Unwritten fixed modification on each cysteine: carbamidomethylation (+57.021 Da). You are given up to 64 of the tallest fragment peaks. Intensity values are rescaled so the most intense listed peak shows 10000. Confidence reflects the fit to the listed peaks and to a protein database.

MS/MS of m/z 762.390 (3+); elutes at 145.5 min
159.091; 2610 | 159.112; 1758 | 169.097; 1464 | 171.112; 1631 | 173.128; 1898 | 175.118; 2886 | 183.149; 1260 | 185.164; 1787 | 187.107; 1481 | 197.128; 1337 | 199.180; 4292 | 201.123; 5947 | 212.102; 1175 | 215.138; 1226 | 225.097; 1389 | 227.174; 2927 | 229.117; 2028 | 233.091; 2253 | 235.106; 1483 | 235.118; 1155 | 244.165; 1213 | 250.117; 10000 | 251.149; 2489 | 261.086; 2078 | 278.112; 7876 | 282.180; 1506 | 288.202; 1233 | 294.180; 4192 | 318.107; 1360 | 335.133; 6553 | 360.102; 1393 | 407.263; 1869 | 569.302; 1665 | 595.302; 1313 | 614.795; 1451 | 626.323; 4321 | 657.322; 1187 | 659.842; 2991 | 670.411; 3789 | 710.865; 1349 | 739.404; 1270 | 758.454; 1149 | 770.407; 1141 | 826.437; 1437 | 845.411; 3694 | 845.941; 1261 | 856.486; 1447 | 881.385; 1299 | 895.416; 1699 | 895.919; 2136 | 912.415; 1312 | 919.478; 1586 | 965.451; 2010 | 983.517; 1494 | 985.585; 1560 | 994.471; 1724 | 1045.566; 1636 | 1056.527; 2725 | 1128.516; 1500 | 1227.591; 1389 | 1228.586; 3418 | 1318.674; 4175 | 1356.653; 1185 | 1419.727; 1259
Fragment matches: y2 +FK (294.180), y3 +L (407.263), y8 (983.517), y11 +PTH (1318.674), y11++ (659.842), y12 +T (1419.727), y15++ +SLA (845.941), y16++ +F (919.478), b2 +NY (278.112), b3 +G (335.133), b2-NH3 (261.086), b3-NH3 (318.107), a2 (250.117)
Proposed peptides:
- NYGLFSLATPTHSNEFVLFK, probability 90%
Molecular formula: C108H157N25O30 | Share of listed intensity explained: 32% | Bonds covered: 9 of 19 | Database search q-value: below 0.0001 | Protein match: Pentraxin family member (LOC115566838, A0A671WZA6) | Residues: 62-81 | Stretches of unproven order: N1-Y2, S6-A8, P10-H12, S13-V17, F19-K20

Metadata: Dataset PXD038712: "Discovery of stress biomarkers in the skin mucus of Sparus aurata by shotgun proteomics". Sample organism: Sparus aurata. Recorded for this sample: material: skin mucus; treatment: hypoxia. Digestion of the proteins employed trypsin. Mass spectrometer: Q Exactive.